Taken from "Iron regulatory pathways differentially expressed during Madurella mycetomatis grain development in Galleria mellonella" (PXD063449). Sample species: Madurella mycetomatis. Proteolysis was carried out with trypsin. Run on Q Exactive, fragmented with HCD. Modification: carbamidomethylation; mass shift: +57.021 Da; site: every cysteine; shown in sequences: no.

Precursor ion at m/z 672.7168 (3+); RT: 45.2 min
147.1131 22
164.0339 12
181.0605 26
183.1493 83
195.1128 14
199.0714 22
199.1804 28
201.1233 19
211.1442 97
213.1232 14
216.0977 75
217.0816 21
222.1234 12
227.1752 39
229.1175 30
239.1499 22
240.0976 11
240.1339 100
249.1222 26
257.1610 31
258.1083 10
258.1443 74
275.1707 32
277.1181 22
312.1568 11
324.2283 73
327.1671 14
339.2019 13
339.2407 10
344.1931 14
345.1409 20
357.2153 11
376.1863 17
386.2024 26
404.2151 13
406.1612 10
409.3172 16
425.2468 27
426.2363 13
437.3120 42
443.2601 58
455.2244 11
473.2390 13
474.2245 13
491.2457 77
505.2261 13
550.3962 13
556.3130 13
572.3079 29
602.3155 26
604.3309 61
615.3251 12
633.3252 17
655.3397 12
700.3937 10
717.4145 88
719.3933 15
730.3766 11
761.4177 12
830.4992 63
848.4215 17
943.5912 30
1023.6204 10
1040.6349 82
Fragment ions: 211.1442 int(PL) | 717.4145 y6 | 183.1493 int(PL-28) | 1040.6349 y9 | 491.2457 y4 | 216.0977 b2 | 258.1443 y2-17 | 324.2283 int(PLI) | 830.4992 y7 | 604.3309 y5 | 443.2601 b4 | 437.3120 int(PLIL) | 227.1752 int(LI) | 275.1707 y2 | 257.1610 y2-18 | 229.1175 int(VE) | 943.5912 y8 | 572.3079 b5 | 199.1804 int(LI-28) | 425.2468 b4-18 | 249.1222 int(EF-28) | 386.2024 y3-18 | 147.1131 y1 | 277.1181 int(EF) | 199.0714 b2-17 | 217.0816 int(SE) | 345.1409 int(SEQ) | 201.1233 int(LS) | 376.1863 int(VEF) | 848.4215 b7 | 344.1931 b3 | 327.1671 b3-17 | 550.3962 int(PLILL) | 426.2363 b4-17 | 473.2390 y4-18 | 474.2245 y4-17 | 339.2019 int(KVE-18) | 404.2151 y3 | 505.2261 int(VEFE) | 357.2153 int(KVE) | 240.0976 int(EQ-18) | 258.1083 int(EQ) | 406.1612 int(EFE) | 339.2407 int(KPL) | 1023.6204 y9-17 | 700.3937 y6-17
Top hit: SQKVEFEKPLILLSEQK
Match confidence: confident, 99%
Chemical formula: C92H154N22O28
Calculated mass: 2015.1303 Da
Error: -0.9 ppm
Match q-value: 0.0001
Protein: Heat shock protein 60 (MMYC01_201385, A0A175WCI9)
Measured neutral mass: 2015.129 Da
Order not fixed by the main ion series: S1-Q2, F6-E7